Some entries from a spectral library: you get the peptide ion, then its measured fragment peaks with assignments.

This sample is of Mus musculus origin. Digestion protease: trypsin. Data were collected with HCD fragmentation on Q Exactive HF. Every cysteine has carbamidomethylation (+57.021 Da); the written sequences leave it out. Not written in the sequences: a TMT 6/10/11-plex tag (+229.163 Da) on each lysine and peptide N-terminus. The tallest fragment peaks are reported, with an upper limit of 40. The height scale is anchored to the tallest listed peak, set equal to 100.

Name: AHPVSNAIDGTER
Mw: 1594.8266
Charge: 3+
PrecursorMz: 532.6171
141.066 2.32
158.092 6.51 <y1-NH3>
169.134 34.59 <int PV-CO>
175.119 20.31 <y1>
197.128 5.11 <int PV>
202.082 8.87 <int SN>
205.639 7.24
213.262 4.39
213.270 2.59
219.637 4.69 <b2²⁺>
230.170 10.34 <tag ion>
247.197 2.67
256.093 2.68
266.150 2.96 <int PVS-H2O>
268.163 3.75 <b3²⁺>
269.124 3.48
270.109 2.59
273.119 7.28 <int SNA>
273.212 11.46 <a1>
284.160 3.32 <int PVS>
287.135 4.13 <y2-NH3>
301.207 41.28 <b1>
301.428 2.58
303.700 23.83
341.182 2.68
352.208 3.15 <b5-H2O²⁺>
361.213 3.13 <b5²⁺>
409.229 2.91 <b6-H2O²⁺>
410.271 30.83 <a2>
438.266 100.00 <b2>
444.220 2.82 <y4-H2O>
445.204 3.50 <y4-NH3>
462.230 44.46 <y4>
560.230 2.39 <y5-NH3>
577.258 14.09 <y5>
634.388 2.43 <b4>
690.341 6.36 <y6>
761.379 4.62 <y7>
875.420 3.13 <y8>
962.454 11.98 <y9>
END
P(correct): 99%

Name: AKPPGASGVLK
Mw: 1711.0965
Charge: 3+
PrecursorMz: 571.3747
120.081 2.87
155.082 2.48
175.119 7.61
176.160 2.59
186.153 5.08
188.160 10.59
213.706 18.01
213.712 16.19
221.160 2.48
230.170 100.00 <tag ion>
230.176 6.69
248.181 35.98
273.212 7.79 <a1>
301.207 18.38 <b1>
301.424 10.94
315.739 3.16
318.234 6.99
323.172 2.60 <int PPGA>
323.909 12.73
329.736 5.92 <b2²⁺>
363.831 8.44
376.275 30.45 <y1>
489.359 17.70 <y2>
501.341 9.42
503.348 2.47
504.347 2.92
511.801 9.74
538.298 5.85
562.844 2.47 <b8²⁺>
630.470 8.02 <a2>
645.449 6.55 <y4>
658.466 8.42 <b2>
732.482 6.70 <y5>
800.468 2.53
860.537 2.63 <y7>
861.542 3.11
957.591 7.00 <y8>
958.596 11.26
1054.645 14.17 <y9>
1055.649 14.38 <y9+i>
END
P(correct): 99%

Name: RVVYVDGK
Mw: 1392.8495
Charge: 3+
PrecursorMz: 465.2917
120.081 17.68
136.076 100.00 <immonium Y>
150.971 8.02
176.160 8.14
188.160 8.21
193.639 14.58 <b1²⁺>
199.652 7.47
204.134 4.83
229.176 7.03
230.170 69.49 <tag ion>
235.144 13.78
248.181 74.66
248.187 7.02
275.171 9.11
278.710 10.03
298.180 10.17
301.429 19.80
344.250 9.13
360.242 22.06
369.244 22.72
376.276 39.78 <y1>
386.272 10.07 <b1>
428.234 15.42
433.297 82.82 <y2>
440.319 17.36
468.313 42.47 <b2-NH3>
481.288 14.73 <b6²⁺>
489.361 16.79
528.298 7.83
539.387 12.95
548.325 60.43 <y3>
556.293 13.37
567.382 59.33 <b3-NH3>
584.409 9.12 <b3>
636.428 9.89
647.394 14.34 <y4>
719.477 14.66 <a4>
730.446 26.46 <b4-NH3>
747.471 13.11 <b4>
810.455 7.59 <y5>
END
P(correct): 99%

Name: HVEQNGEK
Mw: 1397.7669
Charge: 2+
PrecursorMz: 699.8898
155.126 2.83
158.136 1.91
173.150 10.81
175.119 5.58
175.157 3.72
176.160 8.50
176.166 1.44
186.153 7.56
188.160 6.95
209.140 1.59
230.170 100.00 <tag ion>
230.177 12.43
248.181 8.95
301.426 9.86
339.233 18.29 <a1>
367.228 44.75 <b1>
376.275 13.75 <y1>
438.304 3.86 <a2>
466.297 19.68 <b2>
504.243 3.76
505.318 3.71 <y2>
562.340 11.41 <y3>
567.346 3.78 <a3>
595.340 15.06 <b3>
659.355 1.89 <y4-NH3>
676.382 10.27 <y4>
695.403 3.51 <a4>
723.400 5.32 <b4>
725.189 1.77
787.416 4.46 <y5-NH3>
804.441 5.50 <y5>
837.441 5.06 <b5>
915.470 3.06 <y6-H2O>
933.482 9.20 <y6>
1023.503 3.71 <b7>
1032.553 11.83 <y7>
1169.608 4.88
1240.652 8.54
1243.656 7.46
1244.656 10.57
END
P(correct): 99%